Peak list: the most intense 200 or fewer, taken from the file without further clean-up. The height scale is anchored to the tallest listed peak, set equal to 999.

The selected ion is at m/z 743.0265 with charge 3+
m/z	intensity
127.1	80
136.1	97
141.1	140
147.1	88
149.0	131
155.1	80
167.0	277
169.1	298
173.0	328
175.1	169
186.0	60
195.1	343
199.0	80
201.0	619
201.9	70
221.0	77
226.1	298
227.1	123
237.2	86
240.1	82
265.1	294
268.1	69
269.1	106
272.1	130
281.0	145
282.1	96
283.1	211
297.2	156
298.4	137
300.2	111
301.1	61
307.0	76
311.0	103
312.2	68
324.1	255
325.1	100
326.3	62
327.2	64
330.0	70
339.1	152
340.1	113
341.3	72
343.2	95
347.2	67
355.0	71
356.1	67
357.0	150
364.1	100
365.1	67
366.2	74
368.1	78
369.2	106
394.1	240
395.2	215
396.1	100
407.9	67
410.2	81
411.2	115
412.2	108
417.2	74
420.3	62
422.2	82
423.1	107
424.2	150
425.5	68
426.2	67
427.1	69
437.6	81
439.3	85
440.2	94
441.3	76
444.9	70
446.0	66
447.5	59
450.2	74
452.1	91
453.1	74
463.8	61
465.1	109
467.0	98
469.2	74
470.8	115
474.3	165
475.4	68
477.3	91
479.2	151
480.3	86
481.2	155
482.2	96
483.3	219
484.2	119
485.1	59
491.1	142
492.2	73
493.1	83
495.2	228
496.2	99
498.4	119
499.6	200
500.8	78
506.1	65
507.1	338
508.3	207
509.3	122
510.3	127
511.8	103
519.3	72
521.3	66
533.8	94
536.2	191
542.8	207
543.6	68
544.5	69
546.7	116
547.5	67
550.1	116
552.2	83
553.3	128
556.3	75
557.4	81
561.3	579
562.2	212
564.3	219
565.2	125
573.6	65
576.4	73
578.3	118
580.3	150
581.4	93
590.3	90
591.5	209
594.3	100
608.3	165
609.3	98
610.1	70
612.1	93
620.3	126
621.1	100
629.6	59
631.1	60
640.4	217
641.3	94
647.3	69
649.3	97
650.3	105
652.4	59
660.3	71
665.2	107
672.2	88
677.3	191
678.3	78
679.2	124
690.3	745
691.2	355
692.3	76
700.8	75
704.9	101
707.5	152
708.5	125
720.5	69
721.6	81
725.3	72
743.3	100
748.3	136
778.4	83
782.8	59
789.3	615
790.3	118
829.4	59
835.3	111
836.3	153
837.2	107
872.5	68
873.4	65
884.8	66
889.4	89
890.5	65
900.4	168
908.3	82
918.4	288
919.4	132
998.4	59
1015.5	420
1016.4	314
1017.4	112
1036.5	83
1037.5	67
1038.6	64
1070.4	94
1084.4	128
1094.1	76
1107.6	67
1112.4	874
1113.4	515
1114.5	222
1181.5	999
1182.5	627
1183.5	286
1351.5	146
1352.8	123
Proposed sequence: AEAPAGPALGLPS[Phospho]PEVESGLER [0.99]
Precursor mass error: +0.3 ppm; Intensity explained: 27%; Bonds covered: 18 of 21; Order taken from the database: A1-E2, G6-P7, L20-E21
Interpreted peaks: 175.1 -> y1; 417.2 -> y3; 474.3 -> y4; 561.3 -> y5; 690.3 -> y6; 789.3 -> y7; 918.4 -> y8; 1015.5 -> y9; 1182.5 -> y10; 640.4 -> y11^2; 725.3 -> y13^2; 201.0 -> b2; 272.1 -> b3; 369.2 -> b4; 440.2 -> b5; 594.3 -> b7; 665.2 -> b8; 778.4 -> b9; 835.3 -> b10; 900.4 -> y8-H2O; 422.2 -> b5-H2O; 479.2 -> b6-H2O; 647.3 -> b8-H2O; 173.0 -> a2; 475.4 -> y4 M+1; 562.2 -> y5 M+1; 691.2 -> y6 M+1; 790.3 -> y7 M+1; 919.4 -> y8 M+1; 1016.4 -> y9 M+1; 1183.5 -> y10 M+1

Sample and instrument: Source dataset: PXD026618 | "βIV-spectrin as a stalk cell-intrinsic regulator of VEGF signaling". The sample was prepared from Mus musculus. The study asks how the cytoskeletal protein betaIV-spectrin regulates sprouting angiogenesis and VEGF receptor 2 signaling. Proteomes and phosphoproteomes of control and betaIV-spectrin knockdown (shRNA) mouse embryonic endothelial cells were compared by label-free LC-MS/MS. Recorded for this sample: material: endothelial cells; extract: phosphopeptide enrichment, Fe-NTA. The instrument in this experiment was Orbitrap Fusion Lumos. Fragment tolerance: 0.5 m/z.